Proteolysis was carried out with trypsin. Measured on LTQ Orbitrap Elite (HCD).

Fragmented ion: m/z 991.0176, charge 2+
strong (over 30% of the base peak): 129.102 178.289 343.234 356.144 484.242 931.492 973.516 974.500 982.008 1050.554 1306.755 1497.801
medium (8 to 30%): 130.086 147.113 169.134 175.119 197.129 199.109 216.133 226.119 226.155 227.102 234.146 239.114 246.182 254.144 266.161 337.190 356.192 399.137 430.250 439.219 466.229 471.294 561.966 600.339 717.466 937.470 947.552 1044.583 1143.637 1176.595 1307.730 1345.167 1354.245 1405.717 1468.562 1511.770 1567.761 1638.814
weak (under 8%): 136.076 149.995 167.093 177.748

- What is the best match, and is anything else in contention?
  {"KPEEPQEVLPFSEGAPVK": "secure, 99%"}

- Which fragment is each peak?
  y3 at 343.234, y9 at 931.492, y1-H2O at 129.102, y14 at 1497.801, b9 at 1050.554, precursor-H2O^2 at 982.008, internal PEE at 356.144, b4 at 484.242, b4-H2O at 466.229, y10 at 1044.583, y1 at 147.113, b15 at 1638.814, b3-H2O at 337.190, b2 at 226.155, y5 at 471.294, internal PE at 227.102, b14 at 1567.761, internal PV at 197.129, y11 at 1143.637, internal PQ at 226.119, internal PV-CO at 169.134, b8 at 937.470, y2 at 246.182, internal PE-CO at 199.109, y6 at 600.339, y1-NH3 at 130.086

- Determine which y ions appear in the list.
  y1, y2, y3, y5, y6, y9, y10, y11 and y14.

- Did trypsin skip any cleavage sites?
  Missed cleavages: none.